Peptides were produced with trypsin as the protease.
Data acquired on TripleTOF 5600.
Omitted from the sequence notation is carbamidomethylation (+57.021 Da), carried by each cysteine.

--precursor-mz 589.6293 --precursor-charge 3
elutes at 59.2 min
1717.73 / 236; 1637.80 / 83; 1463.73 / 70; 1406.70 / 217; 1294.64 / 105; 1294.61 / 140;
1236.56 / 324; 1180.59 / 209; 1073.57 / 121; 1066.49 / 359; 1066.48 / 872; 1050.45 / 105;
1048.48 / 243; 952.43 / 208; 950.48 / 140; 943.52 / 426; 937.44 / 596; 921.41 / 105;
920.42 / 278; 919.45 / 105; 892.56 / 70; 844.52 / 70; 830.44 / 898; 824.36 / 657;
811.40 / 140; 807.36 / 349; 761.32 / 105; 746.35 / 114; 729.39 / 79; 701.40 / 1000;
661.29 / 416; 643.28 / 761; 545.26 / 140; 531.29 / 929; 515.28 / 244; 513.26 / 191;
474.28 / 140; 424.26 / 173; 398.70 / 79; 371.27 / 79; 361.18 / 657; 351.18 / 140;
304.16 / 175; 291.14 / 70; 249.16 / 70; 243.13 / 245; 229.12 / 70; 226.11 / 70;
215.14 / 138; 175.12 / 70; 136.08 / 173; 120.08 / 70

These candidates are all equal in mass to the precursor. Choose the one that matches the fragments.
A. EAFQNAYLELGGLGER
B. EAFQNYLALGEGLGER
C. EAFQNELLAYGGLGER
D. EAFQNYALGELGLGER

EAFQNAYLELGGLGER, option A.

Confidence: almost certain
Fragment assignments:
y7	701.40
y5	531.29
y8	830.44
b9	1066.48
b6-H2O	643.28
y3	361.18
b7	824.36
b8	937.44
y9	943.52
b6	661.29
b8-NH3	920.42
b9-H2O	1048.48
b13	1406.70
y2	304.16
immonium Y	136.08
b8-H2O	919.45
y15	1637.80
immonium F	120.08
y1	175.12
y4-NH3 2+	229.12
b14	1463.73